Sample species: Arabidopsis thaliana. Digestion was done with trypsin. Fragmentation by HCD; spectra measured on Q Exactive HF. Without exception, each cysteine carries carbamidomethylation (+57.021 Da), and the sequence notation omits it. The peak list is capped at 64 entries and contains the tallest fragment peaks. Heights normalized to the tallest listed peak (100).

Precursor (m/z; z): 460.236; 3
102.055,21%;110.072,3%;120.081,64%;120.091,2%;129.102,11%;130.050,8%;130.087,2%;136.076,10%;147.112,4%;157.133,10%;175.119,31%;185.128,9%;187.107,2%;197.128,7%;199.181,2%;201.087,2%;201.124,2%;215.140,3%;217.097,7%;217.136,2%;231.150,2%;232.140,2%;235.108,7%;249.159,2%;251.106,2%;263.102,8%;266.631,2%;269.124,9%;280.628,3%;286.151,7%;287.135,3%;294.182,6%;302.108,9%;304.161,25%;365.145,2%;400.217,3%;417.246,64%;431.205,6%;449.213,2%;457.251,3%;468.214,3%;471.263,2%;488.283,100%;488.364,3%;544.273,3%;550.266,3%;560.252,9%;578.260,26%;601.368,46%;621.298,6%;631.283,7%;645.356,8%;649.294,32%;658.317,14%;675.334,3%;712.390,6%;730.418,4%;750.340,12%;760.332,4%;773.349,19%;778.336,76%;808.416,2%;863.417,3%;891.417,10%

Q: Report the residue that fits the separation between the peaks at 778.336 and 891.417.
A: The observed gap, 113.081, agrees with the residue mass of leucine or isoleucine (L/I), 113.084.

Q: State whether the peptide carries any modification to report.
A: No modification to report.

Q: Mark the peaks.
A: [(175.119, "y1 +R"), (304.161, "y2 +E"), (417.246, "y3 +L"), (488.283, "y4 +A"), (601.368, "y5 +L"), (286.151, "b2 +ER"), (449.213, "b3 +Y"), (578.260, "b4 +E"), (649.294, "b5 +A"), (778.336, "b6 +E"), (891.417, "b7 +L"), (287.135, "y2-NH3"), (400.217, "y3-NH3"), (269.124, "b2-NH3"), (431.205, "b3-H2O"), (560.252, "b4-H2O"), (280.628, "b4-H2O 2+"), (631.283, "b5-H2O"), (760.332, "b6-H2O"), (102.055, "a1"), (550.266, "a4"), (621.298, "a5"), (750.340, "a6"), (157.133, "int(LA-CO)"), (185.128, "int(LA)"), (201.087, "int(EA)"), (136.076, "imm. Y")]

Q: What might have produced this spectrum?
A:
1. ERYEAELALER [firm]

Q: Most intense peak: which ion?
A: Assignment for m/z 488.283: y4, i.e. the last 4 residues (ALER), charge 1+.

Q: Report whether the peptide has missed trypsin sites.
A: Yes; the enzyme missed 1, after R2.

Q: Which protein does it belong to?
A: Ubiquitin-conjugating enzyme family protein (At1g51730, Q9C8I1), residues 163 to 173.